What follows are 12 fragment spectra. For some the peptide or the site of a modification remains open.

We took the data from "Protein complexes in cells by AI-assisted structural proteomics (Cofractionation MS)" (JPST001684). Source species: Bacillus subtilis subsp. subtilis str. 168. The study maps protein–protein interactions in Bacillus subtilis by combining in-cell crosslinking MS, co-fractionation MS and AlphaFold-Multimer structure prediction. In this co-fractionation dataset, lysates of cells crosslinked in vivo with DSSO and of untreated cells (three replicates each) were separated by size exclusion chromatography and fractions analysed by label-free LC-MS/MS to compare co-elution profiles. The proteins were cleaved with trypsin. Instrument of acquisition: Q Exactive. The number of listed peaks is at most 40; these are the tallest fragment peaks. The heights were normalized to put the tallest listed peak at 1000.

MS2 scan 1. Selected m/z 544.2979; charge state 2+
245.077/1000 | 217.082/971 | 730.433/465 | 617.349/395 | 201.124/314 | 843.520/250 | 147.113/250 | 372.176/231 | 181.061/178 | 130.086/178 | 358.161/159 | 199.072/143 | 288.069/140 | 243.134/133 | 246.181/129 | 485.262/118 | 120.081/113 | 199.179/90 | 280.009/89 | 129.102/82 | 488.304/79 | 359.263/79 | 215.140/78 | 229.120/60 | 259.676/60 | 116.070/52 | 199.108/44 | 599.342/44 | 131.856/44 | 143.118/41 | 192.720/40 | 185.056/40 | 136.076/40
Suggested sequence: DELIEELVK [very strong]
Share of listed intensity explained: 76%
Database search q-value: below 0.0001
Fragment annotation:
129.10	y1-H2O
130.09	y1-NH3
147.11	y1
215.14	internal EL-CO
217.08	a2
243.13	internal EL
245.08	b2
246.18	y2
358.16	b3
359.26	y3
372.18	internal IEE
485.26	internal ELIE
488.30	y4
599.34	y5-H2O
617.35	y5
730.43	y6
843.52	y7

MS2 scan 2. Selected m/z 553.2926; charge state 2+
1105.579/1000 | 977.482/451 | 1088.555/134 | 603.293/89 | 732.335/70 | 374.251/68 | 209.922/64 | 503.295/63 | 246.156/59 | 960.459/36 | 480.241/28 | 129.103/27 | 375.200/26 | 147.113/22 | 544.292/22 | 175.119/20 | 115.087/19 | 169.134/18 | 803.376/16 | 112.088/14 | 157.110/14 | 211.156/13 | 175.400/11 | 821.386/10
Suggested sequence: RVTMDEARK [very strong]
Share of listed intensity explained: 62%
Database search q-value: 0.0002
Fragment annotation:
112.09	immonium R-NH3
129.10	y1-H2O
147.11	y1
374.25	y3
480.24	b8^2
503.30	y4
544.29	parent-H2O^2
603.29	b5
732.34	b6
803.38	b7
1105.58	parent

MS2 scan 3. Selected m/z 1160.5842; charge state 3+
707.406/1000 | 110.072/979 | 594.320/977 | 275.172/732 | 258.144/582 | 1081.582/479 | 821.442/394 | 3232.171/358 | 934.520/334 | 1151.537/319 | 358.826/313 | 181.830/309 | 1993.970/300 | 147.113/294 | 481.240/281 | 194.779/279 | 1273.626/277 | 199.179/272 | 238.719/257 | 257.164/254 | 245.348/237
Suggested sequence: ILTEHLNIFVGLTDEAQHAEIMVEKEEDQK [weak]
Fragment annotation:
110.07	immonium H
147.11	y1
199.18	a2
258.14	y2-NH3
275.17	y2
481.24	internal LTEH
594.32	b5
707.41	b6
821.44	b7
934.52	b8
1273.63	y22^2

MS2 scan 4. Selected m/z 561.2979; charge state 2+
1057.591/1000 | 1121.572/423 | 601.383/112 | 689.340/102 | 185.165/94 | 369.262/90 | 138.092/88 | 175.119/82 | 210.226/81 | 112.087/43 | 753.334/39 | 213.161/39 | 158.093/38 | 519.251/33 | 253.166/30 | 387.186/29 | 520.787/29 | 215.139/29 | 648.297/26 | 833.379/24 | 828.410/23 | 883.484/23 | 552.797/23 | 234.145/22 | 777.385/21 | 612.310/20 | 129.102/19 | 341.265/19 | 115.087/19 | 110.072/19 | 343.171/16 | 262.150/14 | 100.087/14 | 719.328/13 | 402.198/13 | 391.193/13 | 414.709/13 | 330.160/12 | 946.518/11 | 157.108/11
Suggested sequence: VLRPYM[Oxidation]GNR [strong]
Share of listed intensity explained: 21%
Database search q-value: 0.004
Fragment annotation:
112.09	immonium R-NH3
157.11	y1-H2O
158.09	y1-NH3
175.12	y1
185.17	a2
213.16	b2
341.27	a3
369.26	b3
689.34	y6-CH4SO
753.33	y6
883.48	b8-CH4SO

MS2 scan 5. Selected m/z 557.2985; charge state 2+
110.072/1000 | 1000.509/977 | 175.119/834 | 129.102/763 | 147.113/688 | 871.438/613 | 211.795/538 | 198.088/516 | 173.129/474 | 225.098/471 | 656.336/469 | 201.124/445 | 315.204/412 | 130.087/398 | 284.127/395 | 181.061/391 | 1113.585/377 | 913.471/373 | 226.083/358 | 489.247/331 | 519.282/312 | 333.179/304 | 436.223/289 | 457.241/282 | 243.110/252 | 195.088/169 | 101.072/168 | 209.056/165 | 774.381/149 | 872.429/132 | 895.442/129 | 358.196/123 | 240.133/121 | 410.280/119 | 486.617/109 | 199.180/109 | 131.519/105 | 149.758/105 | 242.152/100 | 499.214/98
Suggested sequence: LSGSIHSVGEK [very strong]
Share of listed intensity explained: 50%
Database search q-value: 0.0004
Fragment annotation:
110.07	immonium H
129.10	y1-H2O
130.09	y1-NH3
147.11	y1
173.13	a2
201.12	b2
225.10	internal HS
240.13	b3-H2O
333.18	y3
457.24	y9^2
519.28	y5
656.34	y6
913.47	y9
1000.51	y10

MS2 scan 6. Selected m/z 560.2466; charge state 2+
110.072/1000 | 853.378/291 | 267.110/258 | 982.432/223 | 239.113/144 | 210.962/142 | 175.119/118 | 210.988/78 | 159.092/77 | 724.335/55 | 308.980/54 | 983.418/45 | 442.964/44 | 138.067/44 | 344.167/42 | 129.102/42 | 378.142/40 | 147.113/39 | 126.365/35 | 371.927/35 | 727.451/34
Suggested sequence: HEEYEAWR [very strong]
Share of listed intensity explained: 79%
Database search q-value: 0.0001
Fragment annotation:
110.07	immonium H
159.09	immonium W
175.12	y1
239.11	a2
267.11	b2
344.17	y2-NH3
378.14	b3-H2O
724.34	y5
853.38	y6
982.43	y7

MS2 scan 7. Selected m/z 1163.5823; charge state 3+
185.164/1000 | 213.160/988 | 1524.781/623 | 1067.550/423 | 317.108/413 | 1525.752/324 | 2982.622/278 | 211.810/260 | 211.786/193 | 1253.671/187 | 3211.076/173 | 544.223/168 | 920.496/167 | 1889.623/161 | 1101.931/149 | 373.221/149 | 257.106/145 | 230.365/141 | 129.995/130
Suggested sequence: VLLDDAELDLDTTYEPFERPLGEELLEPTR [weak]
Fragment annotation:
185.16	a2
213.16	b2
373.22	y3
1253.67	y11

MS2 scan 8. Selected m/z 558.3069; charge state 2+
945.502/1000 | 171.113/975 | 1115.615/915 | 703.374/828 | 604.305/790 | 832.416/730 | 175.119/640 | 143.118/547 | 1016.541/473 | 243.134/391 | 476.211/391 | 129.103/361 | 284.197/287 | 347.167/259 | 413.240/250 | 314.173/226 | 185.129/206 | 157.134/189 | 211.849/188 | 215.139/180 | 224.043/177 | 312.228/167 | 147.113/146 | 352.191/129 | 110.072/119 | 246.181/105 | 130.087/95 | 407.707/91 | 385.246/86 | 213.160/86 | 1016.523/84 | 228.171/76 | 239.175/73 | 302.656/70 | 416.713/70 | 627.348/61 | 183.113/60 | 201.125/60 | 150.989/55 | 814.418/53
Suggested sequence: VALEVKEGDR [very strong]
Share of listed intensity explained: 76%
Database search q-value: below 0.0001
Fragment annotation:
143.12	a2
157.13	internal AL-CO
171.11	b2
175.12	y1
185.13	internal AL
215.14	internal LE-CO
228.17	internal VK
243.13	internal LE
284.20	b3
302.66	y5^2
314.17	internal ALE
347.17	y3
352.19	y6^2
385.25	a4
407.71	y7-H2O^2
413.24	b4
416.71	y7^2
476.21	y4
604.31	y5
703.37	y6
832.42	y7
945.50	y8
1016.54	y9

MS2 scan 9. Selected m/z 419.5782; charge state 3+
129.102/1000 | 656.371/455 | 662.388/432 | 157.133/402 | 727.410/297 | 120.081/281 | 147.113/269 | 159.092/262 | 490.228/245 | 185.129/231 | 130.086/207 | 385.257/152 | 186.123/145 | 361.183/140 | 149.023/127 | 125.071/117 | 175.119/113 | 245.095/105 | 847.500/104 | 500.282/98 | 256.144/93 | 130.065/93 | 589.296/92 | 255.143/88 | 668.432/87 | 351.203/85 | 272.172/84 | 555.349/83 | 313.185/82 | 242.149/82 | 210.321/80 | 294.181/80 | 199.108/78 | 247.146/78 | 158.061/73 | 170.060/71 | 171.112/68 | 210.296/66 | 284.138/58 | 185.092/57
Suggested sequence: KLEALLVEGER [strong]
Share of listed intensity explained: 11%
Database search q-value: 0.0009
Fragment annotation:
175.12	y1
361.18	y3
490.23	y4
555.35	b5
589.30	y5
668.43	b6

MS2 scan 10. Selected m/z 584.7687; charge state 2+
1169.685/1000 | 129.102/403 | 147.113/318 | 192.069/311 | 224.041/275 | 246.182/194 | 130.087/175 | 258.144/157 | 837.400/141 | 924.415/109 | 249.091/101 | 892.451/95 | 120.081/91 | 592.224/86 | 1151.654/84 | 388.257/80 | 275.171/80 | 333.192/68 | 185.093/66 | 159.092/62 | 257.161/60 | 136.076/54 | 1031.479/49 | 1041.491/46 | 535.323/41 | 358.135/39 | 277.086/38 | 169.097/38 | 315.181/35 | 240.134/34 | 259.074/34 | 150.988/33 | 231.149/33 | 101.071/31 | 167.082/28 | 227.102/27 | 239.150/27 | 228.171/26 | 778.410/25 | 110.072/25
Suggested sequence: M[Oxidation]ENDQFLQK [very strong]
Share of listed intensity explained: 38%
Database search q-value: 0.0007
Fragment annotation:
101.07	immonium Q
120.08	immonium F
129.10	y1-H2O
130.09	y1-NH3
147.11	y1
249.09	a2
257.16	y2-H2O
258.14	y2-NH3
259.07	b2-H2O
275.17	y2
277.09	b2
358.14	internal NDQ
388.26	y3
535.32	y4
778.41	y6
892.45	y7

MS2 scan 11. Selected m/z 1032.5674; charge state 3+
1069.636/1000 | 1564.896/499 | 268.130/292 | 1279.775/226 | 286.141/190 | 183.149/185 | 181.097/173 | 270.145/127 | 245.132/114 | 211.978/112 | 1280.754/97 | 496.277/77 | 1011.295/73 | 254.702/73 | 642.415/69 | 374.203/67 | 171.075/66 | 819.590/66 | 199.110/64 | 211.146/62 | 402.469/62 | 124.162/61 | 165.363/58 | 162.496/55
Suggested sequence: SSLLNC[+71.0371]LLM[+15.9949]ENILPTSPIPTSANLVVIR [weak]
Fragment annotation:
181.10	internal PT-H2O
183.15	internal LP-CO
199.11	internal PT
211.15	internal LP
268.13	internal PTS-H2O
270.15	b3-H2O
286.14	internal PTS
496.28	internal PTSPI
1069.64	y10
1279.78	y12
1564.90	y15

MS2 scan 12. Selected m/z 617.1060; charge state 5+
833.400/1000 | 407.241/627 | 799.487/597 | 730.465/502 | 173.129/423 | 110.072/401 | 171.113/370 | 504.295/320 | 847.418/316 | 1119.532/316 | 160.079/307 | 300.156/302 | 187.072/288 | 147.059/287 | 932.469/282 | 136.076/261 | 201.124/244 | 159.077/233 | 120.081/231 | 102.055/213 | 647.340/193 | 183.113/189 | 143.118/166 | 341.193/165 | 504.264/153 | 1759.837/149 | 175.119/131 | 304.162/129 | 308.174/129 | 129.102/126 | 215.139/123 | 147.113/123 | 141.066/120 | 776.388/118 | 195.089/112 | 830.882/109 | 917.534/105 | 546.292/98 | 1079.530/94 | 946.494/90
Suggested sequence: LGELC[+71.0371]LEHGVTVVSDEIHSDLM[+15.9949]LYGHK [strong]
Fragment annotation:
102.06	immonium E
110.07	immonium H
129.10	y1-H2O
136.08	immonium Y
143.12	a2
147.11	y1
171.11	b2
300.16	b3
341.19	y3
504.26	y4
830.88	y14^2
1079.53	y9
1759.84	y15